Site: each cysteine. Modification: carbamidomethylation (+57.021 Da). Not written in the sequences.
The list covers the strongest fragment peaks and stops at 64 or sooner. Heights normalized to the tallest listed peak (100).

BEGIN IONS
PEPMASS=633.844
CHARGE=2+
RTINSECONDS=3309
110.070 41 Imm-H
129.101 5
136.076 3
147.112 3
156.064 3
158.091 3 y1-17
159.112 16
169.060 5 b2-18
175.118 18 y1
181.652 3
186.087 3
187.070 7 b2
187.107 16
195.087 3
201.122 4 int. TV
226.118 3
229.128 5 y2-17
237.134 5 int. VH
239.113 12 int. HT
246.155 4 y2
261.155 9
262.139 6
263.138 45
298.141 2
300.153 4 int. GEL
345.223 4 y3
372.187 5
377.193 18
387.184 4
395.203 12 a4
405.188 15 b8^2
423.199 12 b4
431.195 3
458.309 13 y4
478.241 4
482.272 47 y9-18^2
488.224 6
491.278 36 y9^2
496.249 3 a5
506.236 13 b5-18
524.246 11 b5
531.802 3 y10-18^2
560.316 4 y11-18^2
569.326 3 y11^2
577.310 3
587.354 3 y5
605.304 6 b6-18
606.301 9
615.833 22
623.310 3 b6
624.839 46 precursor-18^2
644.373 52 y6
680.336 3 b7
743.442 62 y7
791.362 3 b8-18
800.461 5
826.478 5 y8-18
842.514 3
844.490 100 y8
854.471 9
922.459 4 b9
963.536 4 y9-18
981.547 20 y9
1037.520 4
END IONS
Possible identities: {"EGVHTVGELVAR": "99%"}
Mods: none; Theoretical neutral mass: 1265.6728 Da; Intensity explained: 74%; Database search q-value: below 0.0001; Source protein: DNA-directed RNA polymerase subunit alpha (rpoA, P9WGZ1); Residues: 267-278; Measured neutral mass: 1265.673 Da

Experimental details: The sample derives from Mycobacterium tuberculosis H37Rv. Proteolysis: trypsin. Acquisition was done on Orbitrap Eclipse.